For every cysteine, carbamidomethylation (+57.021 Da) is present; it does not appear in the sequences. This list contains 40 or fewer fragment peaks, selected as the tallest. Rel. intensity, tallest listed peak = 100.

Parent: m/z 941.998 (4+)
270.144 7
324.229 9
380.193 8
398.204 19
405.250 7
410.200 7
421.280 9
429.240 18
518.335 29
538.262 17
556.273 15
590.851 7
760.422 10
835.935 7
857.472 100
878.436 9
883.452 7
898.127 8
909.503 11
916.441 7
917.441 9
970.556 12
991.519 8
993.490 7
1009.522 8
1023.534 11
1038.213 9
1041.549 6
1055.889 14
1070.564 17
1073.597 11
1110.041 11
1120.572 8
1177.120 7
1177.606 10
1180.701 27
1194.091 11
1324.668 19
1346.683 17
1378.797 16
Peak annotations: 270.14 (internal PAT); 324.23 (internal PLL); 398.20 (internal PATQ); 405.25 (internal PPPL); 410.20 (b5-H2O); 421.28 (internal PPLL); 429.24 (y9++); 518.34 (internal PPPLL); 538.26 (b6-H2O); 556.27 (b6); 590.85 (y12++); 760.42 (y8); 857.47 (y9); 970.56 (y10); 1073.60 (b11); 1180.70 (y12); 1346.68 (y29++); 1378.80 (y14)
Sequences that fit:
1) ASPATQPPPLLPPSATGPDATVGGPAPTPLLPPSATASVK plus a potassium ion in place of a proton (+37.956 Da), site not determined, low
Measured neutral mass: 3763.963 Da

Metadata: Sample from Homo sapiens. Sample conditions: material: cells; extract: anti-Flag immunoprecipitation. Cleavage enzyme: trypsin. Setup: Q Exactive HF, HCD.